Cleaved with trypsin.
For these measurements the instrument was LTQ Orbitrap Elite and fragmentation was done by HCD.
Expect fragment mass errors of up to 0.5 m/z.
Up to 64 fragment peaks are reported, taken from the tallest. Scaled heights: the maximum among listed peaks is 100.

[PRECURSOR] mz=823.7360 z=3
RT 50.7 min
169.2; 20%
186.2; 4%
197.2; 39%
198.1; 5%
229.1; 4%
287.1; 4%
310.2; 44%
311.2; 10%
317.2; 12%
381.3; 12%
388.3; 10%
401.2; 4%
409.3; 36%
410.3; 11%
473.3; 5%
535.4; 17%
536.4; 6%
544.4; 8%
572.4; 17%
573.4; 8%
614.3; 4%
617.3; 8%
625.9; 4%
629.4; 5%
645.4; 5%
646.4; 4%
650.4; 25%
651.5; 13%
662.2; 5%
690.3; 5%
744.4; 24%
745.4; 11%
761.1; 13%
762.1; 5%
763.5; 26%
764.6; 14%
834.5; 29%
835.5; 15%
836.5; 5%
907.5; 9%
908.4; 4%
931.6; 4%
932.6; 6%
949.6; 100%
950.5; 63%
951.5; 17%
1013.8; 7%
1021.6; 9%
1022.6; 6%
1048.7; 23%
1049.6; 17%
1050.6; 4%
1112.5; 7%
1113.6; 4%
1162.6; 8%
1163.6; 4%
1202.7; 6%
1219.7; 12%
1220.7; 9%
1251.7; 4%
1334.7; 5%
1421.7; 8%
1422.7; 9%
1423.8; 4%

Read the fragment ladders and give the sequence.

Precursor neutral mass is 2468.186 Da (m/z 823.7360, charge state 3+).

Starting from water plus a proton (19.018), the y series reads from the C-terminus:
y? 317.2: +298.2 = an unassigned stretch
y? 388.3: +71.1 = A
y? 535.4: +147.1 = F
y? 650.4: +115.0 = D
y? 763.5: +113.1 = L/I
y? 834.5: +71.0 = A
y? 949.6: +115.1 = D
y? 1048.7: +99.1 = V
y? 1162.6: +113.9 = N
y? 1219.7: +57.1 = G
y? 1334.7: +115.0 = D
From the final y ion to the full peptide (MH+): 1134.5 = an unassigned stretch

b ladder from the N-terminus, baseline proton = 1.007:
b2 197.2: +196.2 = a gap consistent with P + V
b3 310.2: +113.0 = L/I
b4 409.3: +99.1 = V
b5 572.4: +163.1 = Y
b6 629.4: +57.0 = G
b7 744.4: +115.0 = D
b8 907.5: +163.1 = Y
b9 1021.6: +114.1 = N
b? 1421.7: +400.1 = an unassigned stretch

From b 1021.6, y 1334.7 and the neutral mass: 113.9 = N

These singly charged ions give only part of the sequence: <gap 196.2>LVYGDYNNDGNVDALDFA<gap 298.2>. Leu and Ile weigh the same, so both are written L.

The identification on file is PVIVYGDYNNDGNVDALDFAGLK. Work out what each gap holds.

196.2 Da is PV, whose residues add up to 196.121.
298.2 Da is GLK, whose residues add up to 298.200.
Its calculated mass is 2468.186 Da, and the precursor gives 2468.186.

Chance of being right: 99%
Labelled peaks:
y(9)+: 949.6
y(9)+ isotope: 950.5
b(3)+: 310.2
b(2)+: 197.2
b(4)+: 409.3
y(8)+: 834.5
y(7)+: 763.5
y(6)+: 650.4
b(7)+: 744.4
y(10)+: 1048.7
a(2)+: 169.2
y(5)+: 535.4
b(5)+: 572.4
y(10)+ isotope: 1049.6
y(8)+ isotope: 835.5
y(7)+ isotope: 764.6
y(6)+ isotope: 651.5
b(14)++: 761.1
y(3)+: 317.2
a(4)+: 381.3
y(12)+: 1219.7
b(7)+ isotope: 745.4
b(4)+ isotope: 410.3
y(4)+: 388.3
b(9)+: 1021.6
b(8)+: 907.5
y(12)+ isotope: 1220.7
b(13)+ isotope: 1422.7
b(5)+ isotope: 573.4
b(13)+: 1421.7
a(5)+: 544.4
y(11)+: 1162.6
y(5)+ isotope: 536.4
b(9)+ isotope: 1022.6
y(9)-NH3+: 932.6
y(12)-NH3+: 1202.7
b(12)-H2O++: 645.4
y(13)+: 1334.7
b(6)+: 629.4
b(8)+ isotope: 908.4
b(11)++: 625.9
y(11)+ isotope: 1163.6
y(9)-H2O+: 931.6